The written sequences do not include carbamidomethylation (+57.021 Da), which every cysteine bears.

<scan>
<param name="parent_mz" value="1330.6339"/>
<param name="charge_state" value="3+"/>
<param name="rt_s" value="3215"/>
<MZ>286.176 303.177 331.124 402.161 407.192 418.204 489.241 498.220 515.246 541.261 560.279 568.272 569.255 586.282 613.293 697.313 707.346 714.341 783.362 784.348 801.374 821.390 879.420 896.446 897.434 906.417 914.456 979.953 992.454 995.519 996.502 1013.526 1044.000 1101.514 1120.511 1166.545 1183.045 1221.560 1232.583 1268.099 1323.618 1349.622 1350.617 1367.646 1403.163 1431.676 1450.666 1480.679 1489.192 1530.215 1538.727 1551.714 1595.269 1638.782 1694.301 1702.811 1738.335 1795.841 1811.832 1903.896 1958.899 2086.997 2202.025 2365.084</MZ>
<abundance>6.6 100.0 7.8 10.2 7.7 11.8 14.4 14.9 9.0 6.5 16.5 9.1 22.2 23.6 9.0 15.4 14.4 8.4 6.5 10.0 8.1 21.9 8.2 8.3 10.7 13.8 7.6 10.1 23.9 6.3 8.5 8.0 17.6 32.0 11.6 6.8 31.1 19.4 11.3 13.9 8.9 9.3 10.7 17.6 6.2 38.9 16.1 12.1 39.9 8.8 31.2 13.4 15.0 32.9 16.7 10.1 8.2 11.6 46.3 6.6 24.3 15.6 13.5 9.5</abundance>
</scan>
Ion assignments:
y2 +QR: 303.177
y3 +D: 418.204
y4 +A: 489.241
y5 +A: 560.279
y6 +F: 707.346
y7 +N: 821.390
y9 +GN: 992.454
y10 +Q: 1120.511
y11 +T: 1221.560
y12 +Q: 1349.622
y13 +T: 1450.666
y14 +T: 1551.714
y16 +PY: 1811.832
y16++: 906.417
y17 +F: 1958.899
y17++: 979.953
y18 +K: 2086.997
y18++: 1044.000
y19 +N[Deamidated]: 2202.025
y19++: 1101.514
y20 +Y: 2365.084
y20++: 1183.045
y21++ +V: 1232.583
y22++ +A: 1268.099
y24++ +AQ: 1367.646
y25++ +A: 1403.163
y26++ +G: 1431.676
y27++ +N[Deamidated]: 1489.192
y28++ +V: 1538.727
y29++ +L: 1595.269
y30++ +S: 1638.782
y31++ +Q: 1702.811
y32++ +A: 1738.335
b3 +ALT: 286.176
b5 +DN: 515.246
b6 +A: 586.282
b7 +Q: 714.341
b8 +S: 801.374
b9 +L: 914.456
b10 +V: 1013.526
b19: 1903.896
y23-NH3++: 1323.618
y27-NH3++: 1480.679
y28-NH3++: 1530.215
y31-NH3++: 1694.301
b5-NH3: 498.220
b6-H2O: 568.272
b6-NH3: 569.255
b7-NH3: 697.313
b8-H2O: 783.362
b8-NH3: 784.348
b9-H2O: 896.446
b9-NH3: 897.434
b10-H2O: 995.519
b10-NH3: 996.502
internal-TDN: 331.124
internal-TDNA: 402.161
internal-YN[Deamidated]K: 407.192
y12 isotope: 1350.617
Top hit: ALTDNAQSLVN[Deamidated]GAAQAVYN[Deamidated]KFPYTTQTQGNNFAADQR, probability 0.99
Modifications: deamidation on N11 and deamidation on N19
Precursor error: -0.7 ppm
Intensity explained: 96%
Bond coverage: 29 of 36
Source protein: C-phycocyanin alpha subunit (cpcA, Q54715)
Position in protein: 43-79
Species: Synechocystis sp.
Residues the ladder does not order: A1-T3, D4-N5, A14-Q15, P22-Y23, G29-N30, Q36-R37

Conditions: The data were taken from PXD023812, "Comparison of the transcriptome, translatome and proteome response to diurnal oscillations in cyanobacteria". The biological source of the sample is Synechocystis sp. PCC 6803 substr. GT-I. Conditions of this sample: strain: PCC 6803 substrain GT-I; material: cells; medium: BG-11; setting: turbidostat photobioreactor, artificial day-night light regime, 7% CO2. Digestion was done with trypsin. Setup: Q Exactive HF, HCD.